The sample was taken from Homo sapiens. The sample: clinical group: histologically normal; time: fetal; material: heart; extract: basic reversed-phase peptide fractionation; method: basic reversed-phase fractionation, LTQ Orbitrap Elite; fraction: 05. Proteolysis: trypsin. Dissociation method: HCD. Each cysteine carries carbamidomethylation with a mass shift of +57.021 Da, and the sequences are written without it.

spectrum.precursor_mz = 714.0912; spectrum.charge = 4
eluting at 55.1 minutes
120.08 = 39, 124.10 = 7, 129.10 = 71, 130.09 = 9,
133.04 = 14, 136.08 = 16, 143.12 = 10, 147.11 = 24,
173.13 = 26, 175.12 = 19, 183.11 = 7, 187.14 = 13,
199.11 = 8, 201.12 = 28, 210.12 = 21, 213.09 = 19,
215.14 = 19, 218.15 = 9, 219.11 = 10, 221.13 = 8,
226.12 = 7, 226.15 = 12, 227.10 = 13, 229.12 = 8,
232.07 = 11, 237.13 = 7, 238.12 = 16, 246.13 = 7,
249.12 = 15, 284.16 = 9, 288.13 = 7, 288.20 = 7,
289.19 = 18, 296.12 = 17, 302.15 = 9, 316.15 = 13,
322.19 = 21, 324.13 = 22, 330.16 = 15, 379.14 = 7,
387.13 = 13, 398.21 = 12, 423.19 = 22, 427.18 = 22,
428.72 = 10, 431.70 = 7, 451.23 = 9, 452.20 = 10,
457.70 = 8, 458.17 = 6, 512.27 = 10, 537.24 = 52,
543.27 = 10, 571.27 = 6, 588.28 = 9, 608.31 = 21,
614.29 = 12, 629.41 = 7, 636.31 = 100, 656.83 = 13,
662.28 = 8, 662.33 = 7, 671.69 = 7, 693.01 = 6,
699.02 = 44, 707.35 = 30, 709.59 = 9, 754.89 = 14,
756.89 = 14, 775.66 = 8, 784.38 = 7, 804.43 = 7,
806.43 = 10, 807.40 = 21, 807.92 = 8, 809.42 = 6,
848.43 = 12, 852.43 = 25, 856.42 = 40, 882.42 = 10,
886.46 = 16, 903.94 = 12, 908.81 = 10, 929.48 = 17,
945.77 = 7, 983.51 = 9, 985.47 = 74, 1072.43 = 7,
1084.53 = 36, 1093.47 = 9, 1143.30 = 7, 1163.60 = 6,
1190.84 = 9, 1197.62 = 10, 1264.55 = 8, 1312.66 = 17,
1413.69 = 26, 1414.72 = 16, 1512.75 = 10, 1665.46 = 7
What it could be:
* AN[Deamidated]HVNVPECAFTVTDLVEGGKYEFR (confident)
PTMs: deamidation on N2
Calculated mass: 2852.3439 Da
Precursor mass error: -2.9 ppm
Intensity explained: 56%
Cleavages seen: 18 of 24
Protein match: Titin (TTN, Q8WZ42)
Position in protein: 21250-21274
Neutral mass: 2852.336 Da
Explained peaks: 636.31 -> b6, 985.47 -> y8, 537.24 -> b5, 856.42 -> y7, 120.08 -> immonium F, 1084.53 -> y9, 707.35 -> y12^2, 201.12 -> TV internal, 173.13 -> TV-CO internal, 1413.69 -> y12, 324.13 -> b3, 423.19 -> b4, 807.40 -> y14^2, 608.31 -> a6, 322.19 -> y2, 175.12 -> y1, 1312.66 -> y11, 136.08 -> immonium Y, 330.16 -> TDL internal, 249.12 -> FT internal, 756.89 -> y13^2, 133.04 -> immonium C(cam), 316.15 -> VTD internal, 387.13 -> PEC internal, 227.10 -> PE internal, 656.83 -> y11^2, 614.29 -> y4, 232.07 -> CA internal, 428.72 -> y7^2, 1197.62 -> y10, 219.11 -> AF internal, 1512.75 -> y13, 1093.47 -> b10, 451.23 -> y3, 709.59 -> p-H2O^4, 221.13 -> FT-CO internal, 662.28 -> b12-H2O^2, 199.11 -> PE-CO internal, 229.12 -> DL internal, 237.13 -> HV internal, 183.11 -> TV-H2O internal, 431.70 -> b8^2, 379.14 -> CAF internal, 226.12 -> y3^2, 458.17 -> PECA internal